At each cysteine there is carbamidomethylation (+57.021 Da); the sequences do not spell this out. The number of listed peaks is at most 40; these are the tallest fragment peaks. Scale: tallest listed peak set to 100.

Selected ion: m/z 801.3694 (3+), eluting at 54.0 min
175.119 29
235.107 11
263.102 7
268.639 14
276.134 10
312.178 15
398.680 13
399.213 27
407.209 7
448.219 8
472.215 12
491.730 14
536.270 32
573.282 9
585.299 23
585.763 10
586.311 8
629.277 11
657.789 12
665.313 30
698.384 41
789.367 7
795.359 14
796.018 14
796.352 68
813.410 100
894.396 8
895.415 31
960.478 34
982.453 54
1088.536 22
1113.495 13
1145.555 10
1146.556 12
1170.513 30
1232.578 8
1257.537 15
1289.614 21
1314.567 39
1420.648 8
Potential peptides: {"ARDELIDFQGSGMSVMEHSHR": "very strong, 99%"}
Elemental formula: C99H156N32O34S2 | Precursor mass error: -1.6 ppm | Backbone bonds with an ion: 17 of 20 | Protein match: Phosphoserine aminotransferase (serC, Q1D2L9) | Order not fixed by the main ion series: A1-E4
Annotation: y1 = 175.119 | int DF-CO = 235.107 | int DF = 263.102 | y4²⁺ = 268.639 | int FQ = 276.134 | y2 = 312.178 | y6²⁺ = 398.680 | y3 = 399.213 | b7²⁺ = 407.209 | y7²⁺ = 448.219 | b4 = 472.215 | y8²⁺ = 491.730 | y4 = 536.270 | b10²⁺ = 573.282 | b5 = 585.299 | y10²⁺ = 585.763 | y11²⁺ = 629.277 | y12²⁺ = 657.789 | y5 = 665.313 | b6 = 698.384 | y14²⁺ = 795.359 | y6 = 796.352 | b7 = 813.410 | y7 = 895.415 | b8 = 960.478 | y8 = 982.453 | b9 = 1088.536 | y9 = 1113.495 | b10 = 1145.555 | b10 isotope = 1146.556 | y10 = 1170.513 | y11 = 1257.537 | b12 = 1289.614 | y12 = 1314.567 | b13 = 1420.648

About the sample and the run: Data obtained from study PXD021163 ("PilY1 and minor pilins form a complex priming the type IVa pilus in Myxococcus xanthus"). Sample source (organism): Myxococcus xanthus DK 1622. Experimental condition: strain: DK1622 derivative. Proteins were subjected to digestion with trypsin. Data acquired on Q Exactive.